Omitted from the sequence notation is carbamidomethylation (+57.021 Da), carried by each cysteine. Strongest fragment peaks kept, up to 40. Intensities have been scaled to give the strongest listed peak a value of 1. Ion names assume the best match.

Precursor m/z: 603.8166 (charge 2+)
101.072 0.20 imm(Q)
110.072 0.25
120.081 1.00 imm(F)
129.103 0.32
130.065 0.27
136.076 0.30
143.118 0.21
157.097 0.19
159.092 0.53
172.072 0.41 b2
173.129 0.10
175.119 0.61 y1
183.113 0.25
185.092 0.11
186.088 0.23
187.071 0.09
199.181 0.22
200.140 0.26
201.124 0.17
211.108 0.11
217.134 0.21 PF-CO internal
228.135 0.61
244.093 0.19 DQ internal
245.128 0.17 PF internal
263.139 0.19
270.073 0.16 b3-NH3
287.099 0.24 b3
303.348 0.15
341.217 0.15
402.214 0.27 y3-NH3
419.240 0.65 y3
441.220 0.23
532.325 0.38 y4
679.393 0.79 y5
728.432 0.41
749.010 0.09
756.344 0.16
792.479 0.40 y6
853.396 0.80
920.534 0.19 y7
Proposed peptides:
1) NGDQLFLPFR [very high, 99%]
PTMs: none | Elemental formula: C56H83N15O15 | Calculated mass: 1205.6193 Da | Precursor mass error: -0.5 ppm | Intensity explained: 48% | Bonds covered: 7 of 9 | Measured neutral mass: 1205.619 Da

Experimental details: Species: Macrostomum lignano. Sample conditions: strain: DV1; material: tail tissue; extract: deglycosylated. Digestion was done with trypsin. Setup: Q Exactive, HCD.